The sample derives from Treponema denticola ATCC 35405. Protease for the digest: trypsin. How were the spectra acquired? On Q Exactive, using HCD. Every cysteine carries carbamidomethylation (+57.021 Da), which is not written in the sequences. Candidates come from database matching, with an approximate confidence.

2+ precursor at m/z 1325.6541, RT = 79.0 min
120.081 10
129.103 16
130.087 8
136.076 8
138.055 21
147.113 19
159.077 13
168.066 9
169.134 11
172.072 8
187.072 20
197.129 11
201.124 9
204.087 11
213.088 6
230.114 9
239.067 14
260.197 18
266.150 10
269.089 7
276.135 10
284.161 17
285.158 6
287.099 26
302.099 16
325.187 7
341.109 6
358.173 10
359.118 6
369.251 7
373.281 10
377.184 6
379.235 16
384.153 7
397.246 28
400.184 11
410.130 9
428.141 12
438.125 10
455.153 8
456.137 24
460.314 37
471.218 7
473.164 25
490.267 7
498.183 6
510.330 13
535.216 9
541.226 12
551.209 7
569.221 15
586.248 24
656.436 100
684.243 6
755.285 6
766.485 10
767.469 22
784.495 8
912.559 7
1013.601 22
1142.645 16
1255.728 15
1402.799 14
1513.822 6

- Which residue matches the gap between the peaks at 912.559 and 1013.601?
  The spacing comes out at 101.042. That corresponds to threonine (T), residue mass 101.048.

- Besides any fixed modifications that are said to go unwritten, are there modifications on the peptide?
  None.

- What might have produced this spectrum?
  DADGNIDASNFQFLETQQPVSLIK
Assignment confidence: 0.99
Other candidates: none in contention

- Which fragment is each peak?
  120.081 is immonium F | 129.103 is y1-H2O+ | 130.087 is y1-NH3+ | 147.113 is y1+ | 159.077 is a2+ | 169.134 is internal PV-CO | 172.072 is internal GN | 187.072 is b2+ | 197.129 is internal PV | 201.124 is internal SL | 230.114 is internal TQ | 260.197 is y2+ | 266.150 is internal PVS-H2O | 276.135 is internal FQ | 284.161 is internal PVS | 285.158 is internal GNI | 287.099 is internal DGN | 302.099 is b3+ | 325.187 is internal QPV | 341.109 is b4-H2O+ | 358.173 is internal TQQ | 359.118 is b4+ | 373.281 is y3+ | 397.246 is internal PVSL | 400.184 is internal DGNI | 455.153 is b5-H2O+ | 456.137 is b5-NH3+ | 460.314 is y4+ | 473.164 is b5+ | 510.330 is internal PVSLI | 569.221 is b6-NH3+ | 586.248 is b6+ | 656.436 is y6+ | 684.243 is b7-NH3+ | 755.285 is b8-NH3+ | 766.485 is y7-H2O+ | 767.469 is y7-NH3+ | 784.495 is y7+ | 912.559 is y8+ | 1013.601 is y9+ | 1142.645 is y10+ | 1255.728 is y11+ | 1402.799 is y12+ | 1513.822 is y13-NH3+

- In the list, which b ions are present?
  b2, b3, b4, b5 and b6.